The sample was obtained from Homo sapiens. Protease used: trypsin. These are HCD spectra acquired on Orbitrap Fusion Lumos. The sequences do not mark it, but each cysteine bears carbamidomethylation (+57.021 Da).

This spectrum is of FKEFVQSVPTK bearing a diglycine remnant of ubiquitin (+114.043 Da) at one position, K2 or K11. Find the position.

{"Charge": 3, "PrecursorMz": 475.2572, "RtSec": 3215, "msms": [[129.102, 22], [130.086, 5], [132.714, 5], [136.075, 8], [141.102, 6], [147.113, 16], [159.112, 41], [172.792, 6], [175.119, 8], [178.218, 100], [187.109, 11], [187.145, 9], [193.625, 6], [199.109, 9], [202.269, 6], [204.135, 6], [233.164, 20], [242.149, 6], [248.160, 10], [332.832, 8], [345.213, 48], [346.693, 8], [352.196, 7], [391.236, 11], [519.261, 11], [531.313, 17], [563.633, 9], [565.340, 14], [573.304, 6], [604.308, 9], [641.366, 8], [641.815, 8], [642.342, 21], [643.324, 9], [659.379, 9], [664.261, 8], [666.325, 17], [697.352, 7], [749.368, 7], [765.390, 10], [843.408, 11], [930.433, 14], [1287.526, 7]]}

Evidence: y3 at 345.213, y5 at 531.313 and b4 at 666.325. Fits K2. Does not fit K11. Answer: K2 (FK[GG]EFVQSVPTK).

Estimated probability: 99%
Fragment annotation: y1-H2O = 129.102, y1-NH3 = 130.086, y1 = 147.113, y2 = 248.160, y3 = 345.213, b3 = 519.261, y5 = 531.313, y6-H2O = 641.366, y6-NH3 = 642.342, b4 = 666.325, b5 = 765.390